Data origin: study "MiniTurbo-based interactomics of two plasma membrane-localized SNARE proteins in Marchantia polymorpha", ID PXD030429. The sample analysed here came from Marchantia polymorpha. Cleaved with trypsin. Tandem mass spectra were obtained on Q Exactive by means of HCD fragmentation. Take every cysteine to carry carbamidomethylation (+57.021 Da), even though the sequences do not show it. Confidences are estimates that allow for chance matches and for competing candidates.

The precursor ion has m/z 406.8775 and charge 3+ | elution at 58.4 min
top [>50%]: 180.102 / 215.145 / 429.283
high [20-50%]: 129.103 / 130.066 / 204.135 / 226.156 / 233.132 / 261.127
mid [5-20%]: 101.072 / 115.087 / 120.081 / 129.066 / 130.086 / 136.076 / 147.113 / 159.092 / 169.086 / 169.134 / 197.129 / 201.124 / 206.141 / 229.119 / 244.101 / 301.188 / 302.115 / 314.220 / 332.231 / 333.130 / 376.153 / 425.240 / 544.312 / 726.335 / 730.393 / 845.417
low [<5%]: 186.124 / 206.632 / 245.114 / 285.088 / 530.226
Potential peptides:
1. IM[Oxidation]LDWDPKGK	confident, 99%
Modified residues: oxidation on M2; Formula: C55H87N13O16S; Calculated mass: 1217.6114 Da; Explained intensity: 70%; Bond coverage: 8 of 9; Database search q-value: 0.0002; Observed mass: 1217.611 Da
Peak annotations: y1-18 129.103 | y1-17 130.086 | y1 147.113 | immonium W 159.092 | y2-18 186.124 | b2-64 197.129 | int. LD-28 201.124 | y2 204.135 | y4-17^2 206.632 | y4^2 215.145 | int. PK 226.156 | int. LD 229.119 | a2 233.132 | b2 261.127 | int. DW 302.115 | y3-18 314.220 | y3 332.231 | int. M[Oxidation]LD 376.153 | b4-64 425.240 | y4 429.283 | int. LDWD 530.226 | y5 544.312 | y6 730.393 | y7 845.417